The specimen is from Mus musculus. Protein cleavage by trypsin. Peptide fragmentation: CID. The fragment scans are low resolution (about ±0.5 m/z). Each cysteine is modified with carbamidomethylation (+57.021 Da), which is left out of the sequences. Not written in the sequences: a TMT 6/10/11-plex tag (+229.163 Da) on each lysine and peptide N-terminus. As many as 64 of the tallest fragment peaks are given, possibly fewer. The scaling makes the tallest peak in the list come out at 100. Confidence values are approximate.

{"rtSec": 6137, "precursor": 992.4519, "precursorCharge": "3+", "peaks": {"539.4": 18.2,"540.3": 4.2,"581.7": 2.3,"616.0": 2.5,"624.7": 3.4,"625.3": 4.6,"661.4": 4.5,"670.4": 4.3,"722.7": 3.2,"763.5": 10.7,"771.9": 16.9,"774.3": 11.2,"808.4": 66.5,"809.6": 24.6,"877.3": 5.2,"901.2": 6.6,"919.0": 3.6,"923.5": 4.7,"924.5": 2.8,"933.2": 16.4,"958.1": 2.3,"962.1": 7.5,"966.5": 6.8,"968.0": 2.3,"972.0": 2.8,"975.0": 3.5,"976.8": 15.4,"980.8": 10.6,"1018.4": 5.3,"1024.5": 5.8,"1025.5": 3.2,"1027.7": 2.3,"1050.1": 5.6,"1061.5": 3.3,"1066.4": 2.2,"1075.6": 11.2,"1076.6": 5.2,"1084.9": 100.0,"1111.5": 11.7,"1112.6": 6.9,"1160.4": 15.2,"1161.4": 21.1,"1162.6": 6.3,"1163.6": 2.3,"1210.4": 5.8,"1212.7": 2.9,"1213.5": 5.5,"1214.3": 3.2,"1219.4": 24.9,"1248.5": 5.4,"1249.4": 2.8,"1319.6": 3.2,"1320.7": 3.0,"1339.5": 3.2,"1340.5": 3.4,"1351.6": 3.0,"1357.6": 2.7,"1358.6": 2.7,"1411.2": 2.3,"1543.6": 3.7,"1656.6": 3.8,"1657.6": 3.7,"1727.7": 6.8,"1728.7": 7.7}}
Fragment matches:
* 539.4 = y2 +YK
* 808.4 = y5 +PGD
* 923.5 = y6 +D
* 1024.5 = y7 +T
* 1111.5 = y8 +S
* 1248.5 = y9 +H
* 1319.6 = y10 +A
* 1050.1 = y16++
* 877.3 = b5
* 1357.6 = b9
* 1543.6 = b10 +W
* 1656.6 = b11 +L
* 1727.7 = b12 +A
* 933.2 = b13++ +H
* 976.8 = b14++ +S
* 1084.9 = b16++ +TD
* 1161.4 = b18++ +PG
* 1219.4 = b19++ +D
* 1339.5 = b9-H2O
* 1340.5 = b9-NH3
* 763.5 = b10-H2O++
* 1075.6 = b16-H2O++
* 540.3 = y2 13C
* 809.6 = y5 13C
* 924.5 = y6 13C
* 1025.5 = y7 13C
* 1112.6 = y8 13C
* 1249.4 = y9 13C
* 1320.7 = y10 13C
* 1358.6 = b9 13C
* 1657.6 = b11 13C
* 1728.7 = b12 13C
ID: NCEEDDYTTWLAHSTDPGDYK
ID confidence: 99%
PTMs: only the fixed ones
Explained intensity: 72%
Cleavages seen: 11 of 20
Measured neutral mass: 2974.334 Da